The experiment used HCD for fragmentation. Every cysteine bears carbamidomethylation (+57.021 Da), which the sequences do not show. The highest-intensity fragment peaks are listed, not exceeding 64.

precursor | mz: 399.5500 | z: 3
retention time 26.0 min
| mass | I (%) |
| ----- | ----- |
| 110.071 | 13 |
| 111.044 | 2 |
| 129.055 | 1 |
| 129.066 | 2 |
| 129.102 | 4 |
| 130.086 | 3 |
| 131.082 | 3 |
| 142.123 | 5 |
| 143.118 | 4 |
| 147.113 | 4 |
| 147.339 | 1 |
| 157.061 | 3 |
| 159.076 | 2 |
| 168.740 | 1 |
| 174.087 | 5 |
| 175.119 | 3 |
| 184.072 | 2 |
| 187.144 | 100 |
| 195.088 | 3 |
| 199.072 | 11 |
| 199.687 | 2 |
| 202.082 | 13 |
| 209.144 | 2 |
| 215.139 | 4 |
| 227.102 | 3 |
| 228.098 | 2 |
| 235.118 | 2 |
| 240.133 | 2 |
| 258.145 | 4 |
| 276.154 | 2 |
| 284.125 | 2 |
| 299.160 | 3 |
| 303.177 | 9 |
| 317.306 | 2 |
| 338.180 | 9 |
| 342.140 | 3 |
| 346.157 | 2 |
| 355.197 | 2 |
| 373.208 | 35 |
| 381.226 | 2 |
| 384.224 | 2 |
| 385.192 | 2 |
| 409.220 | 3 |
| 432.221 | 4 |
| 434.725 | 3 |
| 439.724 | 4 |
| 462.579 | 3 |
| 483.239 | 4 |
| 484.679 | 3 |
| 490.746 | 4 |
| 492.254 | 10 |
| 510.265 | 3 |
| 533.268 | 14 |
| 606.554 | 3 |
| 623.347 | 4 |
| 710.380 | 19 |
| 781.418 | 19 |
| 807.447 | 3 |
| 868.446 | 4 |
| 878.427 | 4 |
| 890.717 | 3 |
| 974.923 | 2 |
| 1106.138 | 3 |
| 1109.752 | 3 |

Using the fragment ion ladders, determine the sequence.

Precursor m/z 399.5500 at 3+ works out to 1195.628 Da neutral mass.

From the C-terminus, the y series, with water plus one proton (19.018) as its origin:
y1 147.113: +128.095 = K
y2 276.154: +129.041 = E
y3 373.208: +97.054 = P
y4 510.265: +137.057 = H
y5 623.347: +113.082 = L/I
y6 710.380: +87.033 = S
y7 781.418: +71.038 = A
y8 868.446: +87.028 = S
Remainder from the last y ion to MH+: 328.19 = residues left unassigned

These singly charged ions give only part of the sequence: <gap 328.19>SASLHPEK. Read L as L or I.

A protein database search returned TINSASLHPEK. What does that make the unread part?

The gap of 328.19 is TIN, calculated 328.175.
The peptide's calculated mass is 1195.620 Da.

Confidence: 0.90
Labelled peaks:
- 110.07: imm(H)
- 129.10: y1-H2O
- 130.09: y1-NH3
- 131.08: internal SA-CO
- 147.11: y1
- 159.08: internal SA
- 174.09: internal NS-CO
- 184.07: internal NS-H2O
- 187.14: a2
- 202.08: internal NS
- 215.14: b2
- 227.10: internal PE
- 235.12: internal HP
- 258.15: y2-H2O
- 276.15: y2
- 303.18: y5-H2O²⁺
- 338.18: internal SLH
- 355.20: y3-H2O
- 373.21: y3
- 409.22: internal ASLH
- 434.73: y8²⁺
- 483.24: y9-NH3²⁺
- 492.25: y4-H2O
- 510.27: y4
- 623.35: y5
- 710.38: y6
- 781.42: y7
- 868.45: y8